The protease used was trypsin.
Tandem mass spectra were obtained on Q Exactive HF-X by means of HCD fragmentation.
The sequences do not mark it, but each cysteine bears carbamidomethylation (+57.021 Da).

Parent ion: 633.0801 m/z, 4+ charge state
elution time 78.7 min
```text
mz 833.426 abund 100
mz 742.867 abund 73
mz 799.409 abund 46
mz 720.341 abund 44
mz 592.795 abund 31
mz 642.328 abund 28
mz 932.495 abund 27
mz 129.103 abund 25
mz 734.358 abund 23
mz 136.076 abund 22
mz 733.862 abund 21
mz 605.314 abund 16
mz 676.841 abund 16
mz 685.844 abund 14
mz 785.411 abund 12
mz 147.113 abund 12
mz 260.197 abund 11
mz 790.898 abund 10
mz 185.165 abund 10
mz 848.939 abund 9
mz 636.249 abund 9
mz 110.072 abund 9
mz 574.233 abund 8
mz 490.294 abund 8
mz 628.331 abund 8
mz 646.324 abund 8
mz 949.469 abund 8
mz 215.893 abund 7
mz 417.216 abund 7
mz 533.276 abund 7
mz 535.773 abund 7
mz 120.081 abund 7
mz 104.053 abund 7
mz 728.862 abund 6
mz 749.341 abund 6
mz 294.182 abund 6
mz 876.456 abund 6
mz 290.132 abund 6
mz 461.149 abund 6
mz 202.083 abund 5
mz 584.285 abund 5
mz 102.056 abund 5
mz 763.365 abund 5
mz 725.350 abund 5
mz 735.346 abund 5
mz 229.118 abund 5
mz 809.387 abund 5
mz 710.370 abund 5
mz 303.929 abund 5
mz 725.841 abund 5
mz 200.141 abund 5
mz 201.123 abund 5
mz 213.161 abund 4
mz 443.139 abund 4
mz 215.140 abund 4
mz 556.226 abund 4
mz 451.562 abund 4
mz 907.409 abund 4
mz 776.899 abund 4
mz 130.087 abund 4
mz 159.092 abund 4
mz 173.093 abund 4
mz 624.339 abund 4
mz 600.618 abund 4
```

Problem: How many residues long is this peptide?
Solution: Length: 21 residues.

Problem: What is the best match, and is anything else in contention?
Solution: KWRVENQENVSNLVIDDTELK
Reliability: 99%
Other candidates: nothing close

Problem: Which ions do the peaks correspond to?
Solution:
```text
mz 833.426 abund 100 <y7>
mz 742.867 abund 73 <b12 2+>
mz 799.409 abund 46 <b13 2+>
mz 720.341 abund 44 <y6>
mz 592.795 abund 31 <b9 2+>
mz 642.328 abund 28 <b10 2+>
mz 932.495 abund 27 <y8>
mz 129.103 abund 25 <y1-H2O>
mz 734.358 abund 23 <b12-NH3 2+>
mz 136.076 abund 22 <?>
mz 733.862 abund 21 <b12-H2O 2+>
mz 605.314 abund 16 <y5>
mz 676.841 abund 16 <b11-H2O 2+>
mz 685.844 abund 14 <b11 2+>
mz 785.411 abund 12 <?>
mz 147.113 abund 12 <y1>
mz 260.197 abund 11 <y2>
mz 790.898 abund 10 <b13-NH3 2+>
mz 185.165 abund 10 <internal LV-CO>
mz 848.939 abund 9 <b14 2+>
mz 636.249 abund 9 <?>
mz 110.072 abund 9 <?>
mz 574.233 abund 8 <?>
mz 490.294 abund 8 <?>
mz 628.331 abund 8 <?>
mz 646.324 abund 8 <?>
mz 949.469 abund 8 <?>
mz 215.893 abund 7 <?>
mz 417.216 abund 7 <y7 2+>
mz 533.276 abund 7 <b13 3+>
mz 535.773 abund 7 <b8 2+>
mz 120.081 abund 7 <?>
mz 104.053 abund 7 <?>
mz 728.862 abund 6 <?>
mz 749.341 abund 6 <?>
mz 294.182 abund 6 <?>
mz 876.456 abund 6 <?>
mz 290.132 abund 6 <?>
mz 461.149 abund 6 <internal DDTE>
mz 202.083 abund 5 <internal SN>
mz 584.285 abund 5 <b9-NH3 2+>
mz 102.056 abund 5 <E immonium>
mz 763.365 abund 5 <?>
mz 725.350 abund 5 <?>
mz 735.346 abund 5 <?>
mz 229.118 abund 5 <internal VE>
mz 809.387 abund 5 <?>
mz 710.370 abund 5 <?>
mz 303.929 abund 5 <?>
mz 725.841 abund 5 <?>
mz 200.141 abund 5 <?>
mz 201.123 abund 5 <internal VE-CO>
mz 213.161 abund 4 <internal LV>
mz 443.139 abund 4 <?>
mz 215.140 abund 4 <?>
mz 556.226 abund 4 <?>
mz 451.562 abund 4 <?>
mz 907.409 abund 4 <?>
mz 776.899 abund 4 <?>
mz 130.087 abund 4 <y1-NH3>
mz 159.092 abund 4 <W immonium>
mz 173.093 abund 4 <?>
mz 624.339 abund 4 <?>
mz 600.618 abund 4 <?>
```

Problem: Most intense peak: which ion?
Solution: At m/z 833.426: y7, corresponding to the last 7 residues (IDDTELK), charge 1+.